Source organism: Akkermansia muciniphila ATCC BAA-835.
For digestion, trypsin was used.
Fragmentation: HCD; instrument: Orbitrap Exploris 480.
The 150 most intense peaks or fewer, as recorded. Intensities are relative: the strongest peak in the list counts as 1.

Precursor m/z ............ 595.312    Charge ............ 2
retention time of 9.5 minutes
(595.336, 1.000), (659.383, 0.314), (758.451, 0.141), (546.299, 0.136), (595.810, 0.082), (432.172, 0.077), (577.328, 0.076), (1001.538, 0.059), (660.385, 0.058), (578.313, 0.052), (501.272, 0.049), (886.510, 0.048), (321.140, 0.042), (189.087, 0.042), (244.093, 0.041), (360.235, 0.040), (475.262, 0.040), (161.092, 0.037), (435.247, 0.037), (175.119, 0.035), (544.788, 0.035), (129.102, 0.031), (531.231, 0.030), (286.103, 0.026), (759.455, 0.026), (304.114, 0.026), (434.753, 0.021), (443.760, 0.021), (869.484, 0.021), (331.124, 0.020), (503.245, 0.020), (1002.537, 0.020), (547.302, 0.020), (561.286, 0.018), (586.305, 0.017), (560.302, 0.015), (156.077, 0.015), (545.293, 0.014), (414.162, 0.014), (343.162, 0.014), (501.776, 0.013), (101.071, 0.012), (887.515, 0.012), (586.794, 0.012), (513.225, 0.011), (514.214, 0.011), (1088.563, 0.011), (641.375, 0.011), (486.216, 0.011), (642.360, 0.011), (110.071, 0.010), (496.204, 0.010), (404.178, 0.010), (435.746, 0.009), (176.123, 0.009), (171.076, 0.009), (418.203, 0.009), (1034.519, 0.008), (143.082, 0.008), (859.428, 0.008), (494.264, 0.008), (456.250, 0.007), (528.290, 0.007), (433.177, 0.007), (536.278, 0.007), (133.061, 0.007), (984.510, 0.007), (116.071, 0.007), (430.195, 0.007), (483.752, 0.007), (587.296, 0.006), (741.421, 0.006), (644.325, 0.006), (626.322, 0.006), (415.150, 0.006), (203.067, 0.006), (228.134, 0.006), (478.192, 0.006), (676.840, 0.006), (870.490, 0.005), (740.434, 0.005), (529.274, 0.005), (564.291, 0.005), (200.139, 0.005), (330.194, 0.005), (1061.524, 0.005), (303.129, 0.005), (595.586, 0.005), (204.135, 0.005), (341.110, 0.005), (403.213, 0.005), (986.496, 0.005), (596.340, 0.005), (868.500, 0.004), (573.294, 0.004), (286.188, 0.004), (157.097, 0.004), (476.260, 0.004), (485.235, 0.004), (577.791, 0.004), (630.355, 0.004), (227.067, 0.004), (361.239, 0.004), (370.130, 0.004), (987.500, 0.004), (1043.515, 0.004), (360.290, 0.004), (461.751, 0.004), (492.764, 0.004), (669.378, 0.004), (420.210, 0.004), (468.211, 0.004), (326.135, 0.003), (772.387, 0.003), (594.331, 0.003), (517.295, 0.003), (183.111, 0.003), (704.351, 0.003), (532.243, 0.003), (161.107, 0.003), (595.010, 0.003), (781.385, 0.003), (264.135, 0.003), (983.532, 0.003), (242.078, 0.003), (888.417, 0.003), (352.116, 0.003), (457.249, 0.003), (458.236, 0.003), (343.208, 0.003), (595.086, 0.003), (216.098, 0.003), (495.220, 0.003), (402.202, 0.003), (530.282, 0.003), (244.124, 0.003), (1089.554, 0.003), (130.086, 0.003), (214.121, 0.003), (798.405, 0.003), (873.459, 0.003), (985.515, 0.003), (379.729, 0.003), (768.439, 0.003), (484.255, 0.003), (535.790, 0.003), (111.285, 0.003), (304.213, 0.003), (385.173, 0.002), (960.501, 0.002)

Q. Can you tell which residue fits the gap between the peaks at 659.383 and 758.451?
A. The gap is 99.068, which matches valine (V), residue mass 99.068.

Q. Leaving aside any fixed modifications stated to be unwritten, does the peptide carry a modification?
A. Nope.

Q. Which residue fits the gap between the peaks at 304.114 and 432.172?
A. The peaks are 128.058 apart, matching glutamine (Q) with residue mass 128.059.

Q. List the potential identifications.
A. TSDQVLADRGK [confident]

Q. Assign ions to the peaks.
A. 204.135 y2; 360.235 y3; 475.262 y4; 546.299 y5; 659.383 y6; 330.194 y6(2+); 758.451 y7; 379.729 y7(2+); 886.510 y8; 443.760 y8(2+); 1001.538 y9; 501.272 y9(2+); 1088.563 y10; 544.788 y10(2+); 189.087 b2; 304.114 b3; 432.172 b4; 644.325 b6; 986.496 b9; 1043.515 b10; 129.102 y1-18; 130.086 y1-17; 343.208 y3-17; 457.249 y4-18; 458.236 y4-17; 528.290 y5-18; 529.274 y5-17; 641.375 y6-18; 642.360 y6-17; 740.434 y7-18; 741.421 y7-17; 868.500 y8-18; 869.484 y8-17; 434.753 y8-18(2+); 435.247 y8-17(2+); 983.532 y9-18; 984.510 y9-17; 492.764 y9-17(2+); 536.278 y10-17(2+); 171.076 b2-18; 286.103 b3-18; 414.162 b4-18; 415.150 b4-17; 513.225 b5-18; 514.214 b5-17; 485.235 b9-17(2+); 161.092 a2; 404.178 a4; 586.305 parent-18(2+); 586.794 parent-17(2+); 200.139 int(QV-28); 203.067 int(SD); 216.098 int(DQ-28); 228.134 int(QV); 244.093 int(DQ); 331.124 int(SDQ); 343.162 int(DQV); 430.195 int(SDQV); 101.071 immonium Q; 361.239 y3 13C; 433.177 b4 13C; 435.746 y8-17(2+) 13C; 501.776 y9(2+) 13C; 530.282 y5-17 13C; 545.293 y10(2+) 13C; 547.302 y5 13C; 587.296 parent-17(2+) 13C; 660.385 y6 13C; 759.455 y7 13C; 870.490 y8-17 13C; 887.515 y8 13C; 985.515 y9-17 13C; 987.500 b9 13C; 1002.537 y9 13C

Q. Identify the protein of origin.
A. Small ribosomal subunit protein uS5 (rpsE, B2UQM7), residues 145 to 155.

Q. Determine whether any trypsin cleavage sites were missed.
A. The number of missed sites is 1: after R9.

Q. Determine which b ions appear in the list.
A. b2, b3, b4, b6, b9 and b10.